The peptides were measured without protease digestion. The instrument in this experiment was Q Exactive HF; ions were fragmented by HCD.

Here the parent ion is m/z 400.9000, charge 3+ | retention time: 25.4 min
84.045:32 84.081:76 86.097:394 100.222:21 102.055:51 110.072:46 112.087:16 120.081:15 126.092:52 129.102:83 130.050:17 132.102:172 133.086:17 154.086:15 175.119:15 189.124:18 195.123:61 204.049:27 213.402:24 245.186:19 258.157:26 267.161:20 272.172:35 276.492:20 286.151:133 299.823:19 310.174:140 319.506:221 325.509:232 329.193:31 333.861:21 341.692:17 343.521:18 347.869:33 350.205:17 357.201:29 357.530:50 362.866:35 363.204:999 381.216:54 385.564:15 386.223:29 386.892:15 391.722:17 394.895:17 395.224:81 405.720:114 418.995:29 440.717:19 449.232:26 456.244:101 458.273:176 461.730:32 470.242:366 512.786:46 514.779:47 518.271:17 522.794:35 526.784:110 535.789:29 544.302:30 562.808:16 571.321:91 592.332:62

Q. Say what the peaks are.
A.
m/z 84.05: imm E-18
m/z 86.10: imm L/I
m/z 102.06: imm E
m/z 112.09: imm R-17
m/z 132.10: y1
m/z 245.19: y2
m/z 258.16: a2
m/z 286.15: b2
m/z 341.69: b5-17^2+
m/z 350.21: b5^2+
m/z 394.90: p-18^3+
m/z 395.22: p-17^3+
m/z 405.72: b6-17^2+
m/z 458.27: y7^2+
m/z 470.24: b7-17^2+
m/z 522.79: y8^2+
m/z 526.78: b8-17^2+

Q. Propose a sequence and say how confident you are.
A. RETRRQELL (secure)